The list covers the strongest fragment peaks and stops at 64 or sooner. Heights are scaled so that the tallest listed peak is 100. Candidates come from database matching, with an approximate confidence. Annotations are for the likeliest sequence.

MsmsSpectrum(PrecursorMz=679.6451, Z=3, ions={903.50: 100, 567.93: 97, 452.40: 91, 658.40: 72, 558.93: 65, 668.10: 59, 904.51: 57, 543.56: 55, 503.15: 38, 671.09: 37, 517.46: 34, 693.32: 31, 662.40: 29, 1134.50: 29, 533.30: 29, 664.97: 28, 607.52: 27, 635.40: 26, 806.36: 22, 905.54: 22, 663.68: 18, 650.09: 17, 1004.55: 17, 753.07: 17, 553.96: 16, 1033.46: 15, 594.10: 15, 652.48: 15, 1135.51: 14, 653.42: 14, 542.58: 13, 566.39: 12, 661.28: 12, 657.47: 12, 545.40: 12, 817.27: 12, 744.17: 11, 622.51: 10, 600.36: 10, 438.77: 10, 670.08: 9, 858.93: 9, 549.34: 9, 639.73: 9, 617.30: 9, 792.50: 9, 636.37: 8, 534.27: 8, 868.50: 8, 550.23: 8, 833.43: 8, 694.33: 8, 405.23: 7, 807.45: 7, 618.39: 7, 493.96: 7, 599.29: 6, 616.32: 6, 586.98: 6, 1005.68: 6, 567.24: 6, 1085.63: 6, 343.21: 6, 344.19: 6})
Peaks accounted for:
405.23 → y3
452.40 → y8 2+
493.96 → y9-H2O 2+
503.15 → y9 2+
517.46 → b8 2+
533.30 → y5
534.27 → y5 isotope
567.93 → b9 2+
607.52 → b10-H2O 2+
616.32 → b10 2+
693.32 → y6
694.33 → y6 isotope
753.07 → b12 2+
806.36 → y7
807.45 → y7 isotope
833.43 → b6
903.50 → y8
1004.55 → y9
1005.68 → y9 isotope
1033.46 → b8
1134.50 → b9
1135.51 → b9 isotope
Suggested sequence: C[+71.0371]QEKC[+57.0215]LAETPLC[+57.0215]GATER (65%)
Observed mass: 2035.913 Da

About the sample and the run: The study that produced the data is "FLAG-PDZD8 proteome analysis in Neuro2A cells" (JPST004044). Material from Mus musculus was analysed. Conditions of this sample: strain: Neuro2A; material: cells; extract: FLAG immunoprecipitate. Protein digestion was performed with trypsin. The experiment used LTQ Orbitrap as its mass spectrometer. Fragment tolerance: 0.5 m/z.